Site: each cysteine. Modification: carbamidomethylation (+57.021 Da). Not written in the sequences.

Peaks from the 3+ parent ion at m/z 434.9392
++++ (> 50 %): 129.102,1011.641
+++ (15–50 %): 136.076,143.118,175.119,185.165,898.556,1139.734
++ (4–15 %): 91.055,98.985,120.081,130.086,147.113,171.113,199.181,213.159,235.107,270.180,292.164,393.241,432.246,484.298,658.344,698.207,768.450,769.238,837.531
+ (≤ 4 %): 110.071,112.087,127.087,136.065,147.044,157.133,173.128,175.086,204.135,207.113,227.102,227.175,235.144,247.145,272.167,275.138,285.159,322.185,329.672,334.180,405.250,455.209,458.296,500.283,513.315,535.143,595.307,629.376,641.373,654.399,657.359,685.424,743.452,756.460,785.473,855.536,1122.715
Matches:
1. YKLLNGLAVRR - firm, 99%
PTMs: none
Molecular formula: C59H103N19O14
Error: +2.0 ppm
Protein match: 40S ribosomal protein S3 (BJF96_g4548, A0A2J8CNG2)
Position in protein: 110-120
Order not shown by the fragments: N5-R10
Labelled peaks:
* 175.119 = y1
* 785.473 = y7
* 393.241 = y7(2+)
* 898.556 = y8
* 1011.641 = y9
* 1139.734 = y10
* 292.164 = b2
* 405.250 = b3
* 484.298 = y4-NH3
* 654.399 = y6-NH3
* 768.450 = y7-NH3
* 1122.715 = y10-NH3
* 275.138 = b2-NH3
* 143.118 = int. GL-CO
* 171.113 = int. GL
* 199.181 = int. LL-CO
* 227.175 = int. LL
* 112.087 = imm(R-NH3)
* 136.076 = imm(Y)

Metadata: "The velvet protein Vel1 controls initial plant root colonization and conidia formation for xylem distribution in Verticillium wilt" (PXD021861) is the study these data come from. The material is from Verticillium dahliae JR2. Conditions of this sample: strain: JR2; material: mycelium; medium: potato dextrose medium; time: 72 h growth; extract: GFP-Trap affinity pull-down. Proteins were digested with trypsin. What were the spectra measured on? Q Exactive HF. Charge deconvolution was applied to those fragments whose charge was readable.